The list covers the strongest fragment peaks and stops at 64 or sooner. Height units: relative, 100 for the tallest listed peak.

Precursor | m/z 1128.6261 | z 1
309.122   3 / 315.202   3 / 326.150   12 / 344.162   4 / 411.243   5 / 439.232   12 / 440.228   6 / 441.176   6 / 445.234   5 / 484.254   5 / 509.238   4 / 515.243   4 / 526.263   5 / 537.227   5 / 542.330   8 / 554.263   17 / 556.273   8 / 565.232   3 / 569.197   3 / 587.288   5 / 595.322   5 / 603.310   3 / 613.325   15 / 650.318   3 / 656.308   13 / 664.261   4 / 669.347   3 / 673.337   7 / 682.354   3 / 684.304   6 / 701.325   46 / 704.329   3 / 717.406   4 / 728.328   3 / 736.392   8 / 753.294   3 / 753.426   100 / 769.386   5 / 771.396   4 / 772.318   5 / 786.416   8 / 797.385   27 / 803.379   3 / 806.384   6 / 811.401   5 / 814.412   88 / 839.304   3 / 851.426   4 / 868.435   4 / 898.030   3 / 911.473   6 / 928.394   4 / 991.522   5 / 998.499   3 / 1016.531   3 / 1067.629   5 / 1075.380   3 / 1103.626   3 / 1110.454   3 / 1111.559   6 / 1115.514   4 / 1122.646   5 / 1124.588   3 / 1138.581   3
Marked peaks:
y3: 315.202
y5: 542.330
y7: 753.426
b5: 587.288
b6: 701.325
b7: 814.412
b8: 911.473
y7-NH3: 736.392
y8-NH3: 851.426
b6-NH3: 684.304
b7-NH3: 797.385
a6: 673.337
a7: 786.416
internal PNN: 326.150
internal PNNI: 439.232
internal DPNN: 441.176
internal PNNI 13C: 440.228
Peptide: FLDPNNIPKA
Confidence: 0.99
Calculated mass: 1127.5975 Da
Precursor mass error: +18.9 ppm
Species: Homo sapiens
Neutral mass: 1127.619 Da

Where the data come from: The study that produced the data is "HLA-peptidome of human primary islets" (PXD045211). Derived from Homo sapiens. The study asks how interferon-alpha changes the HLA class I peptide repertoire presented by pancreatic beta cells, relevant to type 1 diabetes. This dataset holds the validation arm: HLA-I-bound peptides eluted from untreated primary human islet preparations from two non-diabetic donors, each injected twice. Experimental condition: material: pancreatic islets; clinical group: non-diabetic donor; treatment: none (untreated); extract: HLA class I-bound peptides (W6/32 immunoprecipitation). No protease digestion was performed before the peptides were measured. Spectrometer: timsTOF SCP.